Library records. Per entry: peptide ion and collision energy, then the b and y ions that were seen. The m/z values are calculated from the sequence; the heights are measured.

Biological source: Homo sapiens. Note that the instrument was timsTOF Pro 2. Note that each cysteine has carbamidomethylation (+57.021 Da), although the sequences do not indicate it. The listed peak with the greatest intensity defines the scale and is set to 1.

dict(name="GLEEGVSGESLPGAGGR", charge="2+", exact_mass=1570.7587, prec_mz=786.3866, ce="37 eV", moz=[429.198,514.273,672.320,945.416,987.485,1212.574], intensity=[0.45,0.48,0.60,0.42,0.72,1.00], ann=["b4+","y6+","b7+","b10+","y11+","b13+"])

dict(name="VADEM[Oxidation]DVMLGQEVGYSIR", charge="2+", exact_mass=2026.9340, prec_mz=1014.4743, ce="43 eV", moz=[375.235,595.320,677.245,694.388,776.313,823.431,907.354,951.489,1008.511,1020.438,1077.459,1121.595,1252.635], intensity=[0.96,0.89,0.53,0.64,0.69,1.00,0.65,0.61,0.67,0.94,0.67,0.48,0.32], ann=["y3+","y5+","b6+","y6+","b7+","y7+","b8+","y8+","y9+","b9+","b10+","y10+","y11+"])

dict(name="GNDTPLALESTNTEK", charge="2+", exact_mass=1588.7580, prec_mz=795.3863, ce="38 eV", moz=[287.099,377.203,388.146,485.199,491.246,592.294,598.283,669.320,679.326,782.404,808.368,911.447,921.452,992.490,1105.573,1202.626], intensity=[0.36,0.63,0.68,0.53,0.39,0.28,0.40,0.57,0.22,0.21,1.00,0.32,0.43,0.33,0.32,0.31], ann=["b3+","y3+","b4+","b5+","y4+","y5+","b6+","b7+","y6+","b8+","y7+","b9+","y8+","y9+","y10+","y11+"])

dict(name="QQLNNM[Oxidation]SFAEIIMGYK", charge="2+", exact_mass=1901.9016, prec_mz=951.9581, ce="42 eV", moz=[310.176,498.238,598.294,611.322,724.406,924.486,1533.708], intensity=[0.56,1.00,0.78,0.40,0.61,0.96,0.41], ann=["y2+","y4+","b5+","y5+","y6+","y8+","y13+"])